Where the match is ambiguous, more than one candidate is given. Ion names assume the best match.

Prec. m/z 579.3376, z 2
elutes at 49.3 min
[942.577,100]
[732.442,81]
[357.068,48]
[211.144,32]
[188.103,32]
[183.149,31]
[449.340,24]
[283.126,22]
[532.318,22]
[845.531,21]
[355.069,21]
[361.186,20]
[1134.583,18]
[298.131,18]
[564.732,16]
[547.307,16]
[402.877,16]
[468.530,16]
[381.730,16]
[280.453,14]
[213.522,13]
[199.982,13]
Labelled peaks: 183.149 (internal-PL-CO), 188.103 (a2), 211.144 (internal-PL), 532.318 (y4), 732.442 (y6), 845.531 (y7), 942.577 (y8)
Possible sequences: {"NTPLSIFLPR": "90%"}
Calculated mass: 1156.6604 Da; Mass error: +0.2 ppm; Share of listed intensity explained: 52%; Backbone bonds with an ion: 4 of 9; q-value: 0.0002; Organism: Chlorobaculum tepidum; Stretches of unproven order: N1-T2, S5-I6, F7-R10

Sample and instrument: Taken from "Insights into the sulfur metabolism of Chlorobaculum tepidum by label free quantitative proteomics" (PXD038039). Sample from Chlorobaculum tepidum TLS. Digestion protease: trypsin. For these spectra the fragmentation method was HCD.